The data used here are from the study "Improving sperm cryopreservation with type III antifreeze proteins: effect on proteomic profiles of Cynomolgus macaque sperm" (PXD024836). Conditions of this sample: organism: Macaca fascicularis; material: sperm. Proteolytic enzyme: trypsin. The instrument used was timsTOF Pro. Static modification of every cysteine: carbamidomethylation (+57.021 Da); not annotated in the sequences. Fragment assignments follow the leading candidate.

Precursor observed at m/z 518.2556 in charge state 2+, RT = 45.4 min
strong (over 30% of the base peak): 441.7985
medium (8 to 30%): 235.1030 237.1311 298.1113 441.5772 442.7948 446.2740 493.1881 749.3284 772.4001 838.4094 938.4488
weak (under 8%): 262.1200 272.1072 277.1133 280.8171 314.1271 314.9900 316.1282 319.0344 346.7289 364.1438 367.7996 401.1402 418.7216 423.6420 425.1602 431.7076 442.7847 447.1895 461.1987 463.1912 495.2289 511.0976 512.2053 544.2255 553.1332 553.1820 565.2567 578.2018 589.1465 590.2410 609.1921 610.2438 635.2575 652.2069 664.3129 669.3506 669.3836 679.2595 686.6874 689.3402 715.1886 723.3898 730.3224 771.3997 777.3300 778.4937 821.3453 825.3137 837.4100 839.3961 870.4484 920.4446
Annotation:
m/z 446.2740: y3 +WLK
m/z 837.4100: y6 +DFE
m/z 938.4488: y7 +T
m/z 314.1271: b3 +PTD
m/z 461.1987: b4 +F
m/z 590.2410: b5 +E
m/z 920.4446: y7-H2O
m/z 838.4094: y6 13C
Ranked matches:
1. PTDFEWLK [leaning]